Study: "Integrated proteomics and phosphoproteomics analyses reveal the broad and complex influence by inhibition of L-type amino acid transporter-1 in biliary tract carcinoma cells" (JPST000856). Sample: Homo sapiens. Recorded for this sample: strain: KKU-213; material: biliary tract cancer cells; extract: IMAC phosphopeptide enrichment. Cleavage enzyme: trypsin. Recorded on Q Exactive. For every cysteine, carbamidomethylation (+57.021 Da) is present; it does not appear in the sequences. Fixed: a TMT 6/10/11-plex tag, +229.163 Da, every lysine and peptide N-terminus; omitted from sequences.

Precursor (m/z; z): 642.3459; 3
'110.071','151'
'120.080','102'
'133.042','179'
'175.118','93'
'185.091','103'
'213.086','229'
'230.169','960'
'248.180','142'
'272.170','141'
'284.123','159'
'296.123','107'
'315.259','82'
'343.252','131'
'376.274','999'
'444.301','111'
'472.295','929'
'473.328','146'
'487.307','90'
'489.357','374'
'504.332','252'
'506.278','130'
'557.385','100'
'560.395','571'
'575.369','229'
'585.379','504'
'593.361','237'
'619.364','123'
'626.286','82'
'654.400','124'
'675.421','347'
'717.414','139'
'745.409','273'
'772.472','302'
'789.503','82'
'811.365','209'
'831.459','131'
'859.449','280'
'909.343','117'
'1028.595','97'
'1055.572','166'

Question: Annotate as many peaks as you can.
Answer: 376.274 y1 +K, 489.357 y2 +L, 560.395 y3 +A, 675.421 y4 +D, 772.472 y5 +P, 343.252 b1 +L, 472.295 b2 +E, 585.379 b3 +I, 745.409 b4 +C, 859.449 b5 +N, 1055.572 b7-H3PO4, 315.259 a1, 444.301 a2, 557.385 a3, 717.414 a4, 831.459 a5, 185.091 internal PD-CO, 213.086 internal PD, 284.123 internal PDA, 133.042 imm(C(cam)), 230.169 tag ion

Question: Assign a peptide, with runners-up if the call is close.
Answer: LEICNLT[Phospho]PDALK
Certainty: high
Other contenders: none found

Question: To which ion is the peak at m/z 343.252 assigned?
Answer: The ion observed at m/z 343.252 is b1. It represents the first residue (L), charge 1+.